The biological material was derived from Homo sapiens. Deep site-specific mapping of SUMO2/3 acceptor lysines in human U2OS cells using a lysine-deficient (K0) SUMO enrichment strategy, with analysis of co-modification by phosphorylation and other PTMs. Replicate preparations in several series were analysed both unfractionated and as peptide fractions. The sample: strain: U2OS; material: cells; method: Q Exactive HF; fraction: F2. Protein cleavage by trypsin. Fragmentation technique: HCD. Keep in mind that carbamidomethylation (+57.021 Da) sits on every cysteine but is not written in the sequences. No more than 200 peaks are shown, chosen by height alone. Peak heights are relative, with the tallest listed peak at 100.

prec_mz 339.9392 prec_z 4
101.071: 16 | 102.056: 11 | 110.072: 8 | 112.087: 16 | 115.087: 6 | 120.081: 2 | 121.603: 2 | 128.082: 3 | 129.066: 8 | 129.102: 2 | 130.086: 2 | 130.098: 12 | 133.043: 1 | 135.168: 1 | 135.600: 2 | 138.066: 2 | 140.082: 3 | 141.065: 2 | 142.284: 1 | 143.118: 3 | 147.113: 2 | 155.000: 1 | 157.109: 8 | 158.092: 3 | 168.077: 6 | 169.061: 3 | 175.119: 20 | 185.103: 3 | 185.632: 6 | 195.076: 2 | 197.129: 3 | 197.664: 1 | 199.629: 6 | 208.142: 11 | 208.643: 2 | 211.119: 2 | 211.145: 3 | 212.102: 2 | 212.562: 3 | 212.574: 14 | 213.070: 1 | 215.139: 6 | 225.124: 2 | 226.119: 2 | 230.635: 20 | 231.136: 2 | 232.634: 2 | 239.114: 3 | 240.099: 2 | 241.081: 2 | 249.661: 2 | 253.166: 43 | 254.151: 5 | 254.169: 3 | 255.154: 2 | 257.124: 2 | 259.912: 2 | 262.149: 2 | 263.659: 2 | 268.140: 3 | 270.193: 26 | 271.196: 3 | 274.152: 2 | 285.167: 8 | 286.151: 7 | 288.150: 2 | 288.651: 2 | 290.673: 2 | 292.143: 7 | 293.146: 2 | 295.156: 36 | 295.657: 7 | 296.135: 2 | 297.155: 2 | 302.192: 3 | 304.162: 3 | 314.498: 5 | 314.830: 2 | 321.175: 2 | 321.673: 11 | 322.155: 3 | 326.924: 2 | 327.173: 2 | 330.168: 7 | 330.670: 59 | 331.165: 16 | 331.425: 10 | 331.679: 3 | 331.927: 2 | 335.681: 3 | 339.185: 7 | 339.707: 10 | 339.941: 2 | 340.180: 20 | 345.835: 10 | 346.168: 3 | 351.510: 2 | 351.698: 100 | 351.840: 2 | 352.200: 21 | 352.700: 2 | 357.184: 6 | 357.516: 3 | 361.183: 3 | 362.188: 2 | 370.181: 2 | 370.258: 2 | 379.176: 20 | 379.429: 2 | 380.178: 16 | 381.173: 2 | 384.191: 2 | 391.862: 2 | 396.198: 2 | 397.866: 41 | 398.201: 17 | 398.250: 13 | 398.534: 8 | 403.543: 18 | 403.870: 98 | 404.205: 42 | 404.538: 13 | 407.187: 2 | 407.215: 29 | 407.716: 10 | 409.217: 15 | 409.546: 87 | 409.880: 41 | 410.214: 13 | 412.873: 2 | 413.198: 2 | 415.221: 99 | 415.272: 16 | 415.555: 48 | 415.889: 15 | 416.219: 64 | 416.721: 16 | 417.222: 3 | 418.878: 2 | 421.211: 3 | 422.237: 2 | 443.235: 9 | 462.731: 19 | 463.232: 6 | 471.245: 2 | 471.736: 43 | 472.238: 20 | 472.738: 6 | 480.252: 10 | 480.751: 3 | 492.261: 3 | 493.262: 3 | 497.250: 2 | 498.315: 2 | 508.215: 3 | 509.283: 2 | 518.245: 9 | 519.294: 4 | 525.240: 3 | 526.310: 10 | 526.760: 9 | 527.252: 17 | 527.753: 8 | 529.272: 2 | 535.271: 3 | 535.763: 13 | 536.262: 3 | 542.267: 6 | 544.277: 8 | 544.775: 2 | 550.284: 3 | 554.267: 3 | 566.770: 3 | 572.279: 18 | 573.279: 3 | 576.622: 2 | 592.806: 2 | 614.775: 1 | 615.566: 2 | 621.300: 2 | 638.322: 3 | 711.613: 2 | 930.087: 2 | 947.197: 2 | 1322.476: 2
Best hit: LRQQEIERER
Chance of being right: 0.99
Mods: none | Precursor error: +0.5 ppm | Matched intensity: 47% | Bonds covered: 9 of 9 | Measured neutral mass: 1355.728 Da | Order not fixed by the main ion series: none
Peak identities: 101.071 immonium Q; 102.056 immonium E; 112.087 immonium R-NH3; 135.600 b2++; 157.109 y1-H2O; 158.092 y1-NH3; 175.119 y1; 199.629 b3++; 230.635 y3++; 231.136 y3++ isotope; 253.166 b2-NH3; 254.169 b2-NH3 isotope; 257.124 internal-QQ; 263.659 b4++; 270.193 b2; 271.196 b2 isotope; 285.167 internal-RQ; 286.151 y2-H2O; 295.156 y4++; 295.657 y4++ isotope; 304.162 y2; 335.681 precursor-NH3++++; 339.941 precursor++++; 351.698 y5++; 352.200 y5++ isotope; 352.700 y5++ 2nd isotope; 370.258 a3; 398.250 b3; 407.215 y6-H2O++; 407.716 y6-H2O++ isotope; 415.221 y9+++; 415.555 y9+++ isotope; 415.889 y9+++ 2nd isotope; 416.219 y6++; 416.721 y6++ isotope; 417.222 y6++ 2nd isotope; 443.235 y3-NH3; 471.245 y7-H2O++; 471.736 y7-NH3++; 472.238 y7-NH3++ isotope; 472.738 y7-NH3++ 2nd isotope; 480.252 y7++; 480.751 y7++ isotope; 498.315 a4; 509.283 b4-NH3; 526.310 b4; 535.271 y8-H2O++; 535.763 y8-NH3++; 536.262 y8-NH3++ isotope; 542.267 internal-RQQE; 544.277 y8++; 544.775 y8++ isotope; 572.279 y4-NH3; 573.279 y4-NH3 isotope; 638.322 b5-NH3